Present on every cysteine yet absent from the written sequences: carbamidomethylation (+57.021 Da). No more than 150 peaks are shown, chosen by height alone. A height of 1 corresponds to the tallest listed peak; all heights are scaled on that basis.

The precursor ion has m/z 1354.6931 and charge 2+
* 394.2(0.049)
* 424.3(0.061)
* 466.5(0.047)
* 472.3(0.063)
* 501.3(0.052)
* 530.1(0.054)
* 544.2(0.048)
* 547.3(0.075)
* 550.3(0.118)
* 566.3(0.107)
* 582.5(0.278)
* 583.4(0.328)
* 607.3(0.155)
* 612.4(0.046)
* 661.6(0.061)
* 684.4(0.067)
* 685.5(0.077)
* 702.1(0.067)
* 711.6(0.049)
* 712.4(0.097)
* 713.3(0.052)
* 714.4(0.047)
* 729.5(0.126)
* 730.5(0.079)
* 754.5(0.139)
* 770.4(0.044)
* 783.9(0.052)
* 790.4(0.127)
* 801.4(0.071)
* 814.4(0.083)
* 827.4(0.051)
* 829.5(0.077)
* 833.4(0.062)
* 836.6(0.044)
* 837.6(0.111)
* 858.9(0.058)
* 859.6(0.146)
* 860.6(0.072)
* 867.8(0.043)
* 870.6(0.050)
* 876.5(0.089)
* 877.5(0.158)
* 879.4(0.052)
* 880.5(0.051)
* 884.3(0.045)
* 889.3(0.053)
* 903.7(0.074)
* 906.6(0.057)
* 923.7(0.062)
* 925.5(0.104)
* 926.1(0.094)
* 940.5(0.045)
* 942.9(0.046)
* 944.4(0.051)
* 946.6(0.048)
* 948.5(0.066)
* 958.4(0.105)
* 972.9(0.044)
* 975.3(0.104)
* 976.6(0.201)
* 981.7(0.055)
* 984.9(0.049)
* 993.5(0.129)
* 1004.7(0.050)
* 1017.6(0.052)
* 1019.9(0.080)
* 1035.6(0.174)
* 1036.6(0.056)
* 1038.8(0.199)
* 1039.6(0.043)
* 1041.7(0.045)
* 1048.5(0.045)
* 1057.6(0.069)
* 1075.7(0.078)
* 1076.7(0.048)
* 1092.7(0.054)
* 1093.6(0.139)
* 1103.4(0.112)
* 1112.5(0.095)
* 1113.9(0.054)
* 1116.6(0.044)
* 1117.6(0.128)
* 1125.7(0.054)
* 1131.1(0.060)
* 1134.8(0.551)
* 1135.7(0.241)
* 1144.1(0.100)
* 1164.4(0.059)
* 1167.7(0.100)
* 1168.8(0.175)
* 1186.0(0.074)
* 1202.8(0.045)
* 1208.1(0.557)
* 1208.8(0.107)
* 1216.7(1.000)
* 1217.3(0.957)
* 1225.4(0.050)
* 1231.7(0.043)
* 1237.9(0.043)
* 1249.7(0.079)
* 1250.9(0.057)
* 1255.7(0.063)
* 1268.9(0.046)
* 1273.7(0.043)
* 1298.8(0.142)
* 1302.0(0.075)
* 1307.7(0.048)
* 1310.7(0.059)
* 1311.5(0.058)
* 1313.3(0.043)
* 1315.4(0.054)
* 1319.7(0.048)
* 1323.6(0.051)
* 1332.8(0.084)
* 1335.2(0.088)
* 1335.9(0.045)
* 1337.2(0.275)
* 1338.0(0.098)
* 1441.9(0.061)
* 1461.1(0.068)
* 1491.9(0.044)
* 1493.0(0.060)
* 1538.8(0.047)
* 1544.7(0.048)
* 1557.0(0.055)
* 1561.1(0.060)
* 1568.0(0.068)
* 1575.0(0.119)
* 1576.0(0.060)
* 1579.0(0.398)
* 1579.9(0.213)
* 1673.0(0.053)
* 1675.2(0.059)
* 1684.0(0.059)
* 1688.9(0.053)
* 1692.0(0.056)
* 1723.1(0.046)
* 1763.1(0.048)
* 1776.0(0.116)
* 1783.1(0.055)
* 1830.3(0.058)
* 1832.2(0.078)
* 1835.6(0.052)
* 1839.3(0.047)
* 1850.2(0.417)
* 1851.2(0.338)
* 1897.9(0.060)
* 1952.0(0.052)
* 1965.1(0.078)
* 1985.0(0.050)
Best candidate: YIPLQEDGTISLEDVRETVTSNTK (probable)
Elemental formula: C116H190N30O44
Precursor error: +6.1 ppm
Backbone bonds with an ion: 11 of 23
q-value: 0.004
Taxon: Bacillus subtilis
Measured neutral mass: 2707.372 Da
Order not shown by the fragments: Y1-I2, P3-E6, G8-T9, L12-E13, E17-V19, T20-K24
Peaks accounted for:
550.3  y5
879.4  y8
1035.6  y9
1134.8  y10
1249.7  y11
1491.9  y13
1579.0  y14
790.4  y14^2
1692.0  y15
1850.2  y17
925.5  y17^2
1965.1  y18
1216.7  y22^2
859.6  b7
1575.0  b14
1117.6  y10-NH3
1776.0  y16-NH3
1038.8  y19-H2O^2
1208.1  y22-H2O^2
1112.5  b10-H2O
1441.9  b13-H2O
1557.0  b14-H2O
860.6  b7 M+1
1036.6  y9 M+1
1135.7  y10 M+1
1250.9  y11 M+1
1576.0  b14 M+1
1579.9  y14 M+1
1851.2  y17 M+1

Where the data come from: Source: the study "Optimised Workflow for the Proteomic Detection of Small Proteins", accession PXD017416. The sample derives from Bacillus subtilis subsp. subtilis str. 168. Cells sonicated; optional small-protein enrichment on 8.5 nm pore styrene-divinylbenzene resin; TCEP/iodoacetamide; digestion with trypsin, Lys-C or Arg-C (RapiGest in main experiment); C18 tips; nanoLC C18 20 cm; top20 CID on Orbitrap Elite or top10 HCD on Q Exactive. Sample conditions: strain: 168 trp+; material: cells (intracellular proteins); extract: Lys-C digest; method: LTQ Orbitrap Elite, CID. enzyme=trypsin. Fragment ions were generated by CID. Fragment masses are of low resolution, good to about 0.5 m/z.